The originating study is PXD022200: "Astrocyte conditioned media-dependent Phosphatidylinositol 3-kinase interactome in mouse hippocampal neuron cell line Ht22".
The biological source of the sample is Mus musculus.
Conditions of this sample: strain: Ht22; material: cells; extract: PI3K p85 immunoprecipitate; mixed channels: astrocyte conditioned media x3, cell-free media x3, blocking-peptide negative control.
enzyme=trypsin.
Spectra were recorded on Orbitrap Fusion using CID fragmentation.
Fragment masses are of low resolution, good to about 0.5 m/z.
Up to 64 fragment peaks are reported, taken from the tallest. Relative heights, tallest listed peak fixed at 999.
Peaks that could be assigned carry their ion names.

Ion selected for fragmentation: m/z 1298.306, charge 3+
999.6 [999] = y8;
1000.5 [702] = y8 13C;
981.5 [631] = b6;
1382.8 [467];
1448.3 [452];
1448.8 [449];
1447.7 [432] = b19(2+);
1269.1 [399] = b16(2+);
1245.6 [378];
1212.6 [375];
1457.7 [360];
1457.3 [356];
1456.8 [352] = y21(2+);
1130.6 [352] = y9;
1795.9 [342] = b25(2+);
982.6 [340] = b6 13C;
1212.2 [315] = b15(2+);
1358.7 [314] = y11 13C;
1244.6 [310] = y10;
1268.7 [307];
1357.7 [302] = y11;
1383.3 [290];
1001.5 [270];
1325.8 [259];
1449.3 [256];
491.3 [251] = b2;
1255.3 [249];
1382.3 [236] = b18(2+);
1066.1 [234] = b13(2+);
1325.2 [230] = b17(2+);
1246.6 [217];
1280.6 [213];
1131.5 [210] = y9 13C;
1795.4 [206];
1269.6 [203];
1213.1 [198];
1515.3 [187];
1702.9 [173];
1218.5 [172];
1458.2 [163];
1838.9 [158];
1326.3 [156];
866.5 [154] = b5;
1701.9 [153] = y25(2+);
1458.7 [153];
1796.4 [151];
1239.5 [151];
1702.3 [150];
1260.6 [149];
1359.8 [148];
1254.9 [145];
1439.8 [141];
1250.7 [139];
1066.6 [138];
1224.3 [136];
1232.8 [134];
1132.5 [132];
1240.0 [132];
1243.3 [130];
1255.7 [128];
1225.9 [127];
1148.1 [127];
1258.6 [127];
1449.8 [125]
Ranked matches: {"(itraq8)-ADNNFN(deam)K(itraq8)EQQNAFYEILNMPNLNEEQR": "75%"}
Observed mass: 3891.896 Da